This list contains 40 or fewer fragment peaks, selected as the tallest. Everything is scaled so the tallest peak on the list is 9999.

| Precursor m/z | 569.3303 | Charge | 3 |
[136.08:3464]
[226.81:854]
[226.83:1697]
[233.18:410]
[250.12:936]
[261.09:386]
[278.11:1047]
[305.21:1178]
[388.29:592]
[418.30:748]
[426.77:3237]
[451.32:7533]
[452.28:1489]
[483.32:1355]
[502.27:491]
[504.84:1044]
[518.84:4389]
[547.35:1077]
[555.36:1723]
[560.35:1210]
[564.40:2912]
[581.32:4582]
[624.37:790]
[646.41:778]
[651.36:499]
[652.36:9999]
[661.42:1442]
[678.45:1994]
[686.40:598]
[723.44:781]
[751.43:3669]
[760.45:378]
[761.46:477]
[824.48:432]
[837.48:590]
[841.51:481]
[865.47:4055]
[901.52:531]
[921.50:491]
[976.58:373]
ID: (tmtpro)-FEAVNYNLK(tmtpro)
Match confidence: 0.99
Alternatives: -
Molecular formula: C67[13C]14H126N14[15N]4O21 | Monoisotopic mass: 1704.9696 Da | Mass error: -0.3 ppm | Explained intensity: 67% | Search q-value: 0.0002 | Protein's organism: Bdellovibrio bacteriovorus | Observed mass: 1704.969 Da | Stretches of unproven order: none
Peak assignments: 451.32 y1, 564.40 y2, 678.45 y3, 841.51 y4, 452.28 b1, 581.32 b2, 652.36 b3, 751.43 b4, 865.47 b5, 661.42 y3-NH3, 824.48 y4-NH3, 624.37 a3, 723.44 a4, 837.48 a5, 250.12 internal NY-CO, 278.11 internal NY, 136.08 immonium Y, 305.21 cleaved tag
Probably co-isolated: (tmtpro)-IIDNASVAIAAANR, charge 3, m/z 568.33; its peaks: 502.27 y5, 646.41 b3, 686.40 y7, 760.45 b4

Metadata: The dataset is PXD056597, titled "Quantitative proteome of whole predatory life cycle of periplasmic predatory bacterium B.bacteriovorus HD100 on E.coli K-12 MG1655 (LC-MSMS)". This one is from Bdellovibrio bacteriovorus HD100. The sample: strain: HD100 and K-12 MG1655; material: cell pellet; genotype: wild type; medium: Ca/HEPES buffer. The protease used was trypsin. The experiment used Orbitrap Fusion Lumos as its mass spectrometer.